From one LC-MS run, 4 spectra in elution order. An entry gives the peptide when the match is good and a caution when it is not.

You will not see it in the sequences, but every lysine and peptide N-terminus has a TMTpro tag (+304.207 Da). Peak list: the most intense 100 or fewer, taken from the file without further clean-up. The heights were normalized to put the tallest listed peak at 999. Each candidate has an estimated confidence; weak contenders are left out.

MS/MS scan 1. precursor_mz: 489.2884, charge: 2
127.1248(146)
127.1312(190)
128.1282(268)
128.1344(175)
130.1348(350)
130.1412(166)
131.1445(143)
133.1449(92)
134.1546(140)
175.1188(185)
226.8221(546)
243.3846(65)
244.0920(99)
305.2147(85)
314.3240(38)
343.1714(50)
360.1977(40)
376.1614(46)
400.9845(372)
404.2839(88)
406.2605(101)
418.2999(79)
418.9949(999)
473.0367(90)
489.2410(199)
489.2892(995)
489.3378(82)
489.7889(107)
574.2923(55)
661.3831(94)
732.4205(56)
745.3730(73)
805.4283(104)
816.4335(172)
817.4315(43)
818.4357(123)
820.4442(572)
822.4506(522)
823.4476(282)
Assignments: no assignments
Top candidate: unknown
Measured neutral mass: 976.562 Da

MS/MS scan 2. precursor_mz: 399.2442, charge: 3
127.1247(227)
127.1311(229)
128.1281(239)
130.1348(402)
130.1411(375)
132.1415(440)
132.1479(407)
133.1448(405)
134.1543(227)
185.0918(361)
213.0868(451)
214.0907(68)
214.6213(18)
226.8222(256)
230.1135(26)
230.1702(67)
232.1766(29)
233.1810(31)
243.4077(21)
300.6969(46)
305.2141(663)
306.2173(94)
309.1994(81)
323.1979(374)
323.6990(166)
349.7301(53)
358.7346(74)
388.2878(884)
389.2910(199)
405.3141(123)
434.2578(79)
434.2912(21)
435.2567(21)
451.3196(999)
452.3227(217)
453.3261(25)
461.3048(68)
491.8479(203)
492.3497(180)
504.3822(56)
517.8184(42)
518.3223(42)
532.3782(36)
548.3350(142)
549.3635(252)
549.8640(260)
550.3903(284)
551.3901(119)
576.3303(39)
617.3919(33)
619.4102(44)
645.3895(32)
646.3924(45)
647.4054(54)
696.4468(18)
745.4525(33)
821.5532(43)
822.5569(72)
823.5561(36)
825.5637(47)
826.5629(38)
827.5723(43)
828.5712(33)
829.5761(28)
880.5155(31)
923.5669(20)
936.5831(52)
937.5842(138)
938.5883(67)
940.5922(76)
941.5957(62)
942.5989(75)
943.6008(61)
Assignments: no assignments
Top candidate: no reliable match
Measured neutral mass: 1194.711 Da

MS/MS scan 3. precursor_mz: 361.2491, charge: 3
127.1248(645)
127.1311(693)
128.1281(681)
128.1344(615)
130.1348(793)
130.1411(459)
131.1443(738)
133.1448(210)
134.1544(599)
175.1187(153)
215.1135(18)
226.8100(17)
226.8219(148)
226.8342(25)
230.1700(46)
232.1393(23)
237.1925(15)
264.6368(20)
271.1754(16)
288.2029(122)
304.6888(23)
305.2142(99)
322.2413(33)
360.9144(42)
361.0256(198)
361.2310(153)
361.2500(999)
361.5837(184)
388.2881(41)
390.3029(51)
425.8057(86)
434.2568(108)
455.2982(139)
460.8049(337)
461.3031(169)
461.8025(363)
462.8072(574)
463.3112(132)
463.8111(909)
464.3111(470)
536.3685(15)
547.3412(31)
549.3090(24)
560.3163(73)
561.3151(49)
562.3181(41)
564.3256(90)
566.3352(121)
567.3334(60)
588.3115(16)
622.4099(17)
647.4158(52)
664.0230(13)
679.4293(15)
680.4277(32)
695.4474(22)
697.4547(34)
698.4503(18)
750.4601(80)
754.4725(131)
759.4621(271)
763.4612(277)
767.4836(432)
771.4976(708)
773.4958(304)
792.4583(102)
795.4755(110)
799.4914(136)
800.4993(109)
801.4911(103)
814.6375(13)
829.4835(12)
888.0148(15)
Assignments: no assignments
Top candidate: unassigned
Measured neutral mass: 1080.725 Da

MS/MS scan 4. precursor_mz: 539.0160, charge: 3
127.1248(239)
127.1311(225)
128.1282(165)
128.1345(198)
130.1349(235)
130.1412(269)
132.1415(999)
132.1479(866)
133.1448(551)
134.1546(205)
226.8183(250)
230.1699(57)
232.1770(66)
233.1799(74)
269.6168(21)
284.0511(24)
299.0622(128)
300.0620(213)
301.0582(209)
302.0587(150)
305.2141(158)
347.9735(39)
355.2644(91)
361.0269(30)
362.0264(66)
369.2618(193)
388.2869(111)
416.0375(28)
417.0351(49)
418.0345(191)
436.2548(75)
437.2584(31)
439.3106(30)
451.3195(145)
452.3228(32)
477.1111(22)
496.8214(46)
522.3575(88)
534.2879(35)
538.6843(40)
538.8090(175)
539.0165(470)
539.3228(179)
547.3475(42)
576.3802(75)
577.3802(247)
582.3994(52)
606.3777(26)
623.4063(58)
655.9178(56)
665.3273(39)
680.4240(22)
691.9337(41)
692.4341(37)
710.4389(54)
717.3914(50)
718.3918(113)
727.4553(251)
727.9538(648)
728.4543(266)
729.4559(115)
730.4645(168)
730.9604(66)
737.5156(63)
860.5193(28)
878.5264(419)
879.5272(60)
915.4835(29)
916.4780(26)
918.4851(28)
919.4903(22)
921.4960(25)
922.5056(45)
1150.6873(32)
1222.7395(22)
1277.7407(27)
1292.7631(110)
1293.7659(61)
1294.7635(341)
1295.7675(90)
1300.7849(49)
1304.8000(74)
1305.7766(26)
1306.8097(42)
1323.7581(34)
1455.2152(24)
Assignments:
m/z 127.1248: reporter
m/z 127.1311: reporter
m/z 128.1282: reporter
m/z 128.1345: reporter
m/z 130.1349: reporter
m/z 130.1412: reporter
m/z 132.1415: reporter
m/z 132.1479: reporter
m/z 133.1448: reporter
m/z 134.1546: reporter
m/z 305.2141: cleaved tag
m/z 369.2618: b1++
m/z 451.3195: y1
m/z 452.3228: y1 isotope
m/z 496.8214: b4++
m/z 522.3575: y2
m/z 539.0165: prec+++
m/z 547.3475: b5++
m/z 606.3777: y3-NH3
m/z 623.4063: y3
m/z 710.4389: y4
m/z 737.5156: b1
m/z 860.5193: y6-H2O
m/z 878.5264: y6
m/z 879.5272: y6 isotope
Top candidate: KPASTAK 85%
Monoisotopic mass: 1614.0286 Da
Explained intensity: 50%
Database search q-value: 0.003
Measured neutral mass: 1614.026 Da

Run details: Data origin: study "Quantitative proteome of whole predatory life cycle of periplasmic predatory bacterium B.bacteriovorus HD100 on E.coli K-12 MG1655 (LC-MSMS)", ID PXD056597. Sample source (organism): Bdellovibrio bacteriovorus HD100. Conditions of this sample: strain: HD100 and K-12 MG1655; material: cell pellet; genotype: wild type; medium: Ca/HEPES buffer. Enzyme: trypsin. The mass spectrometer was Orbitrap Fusion Lumos.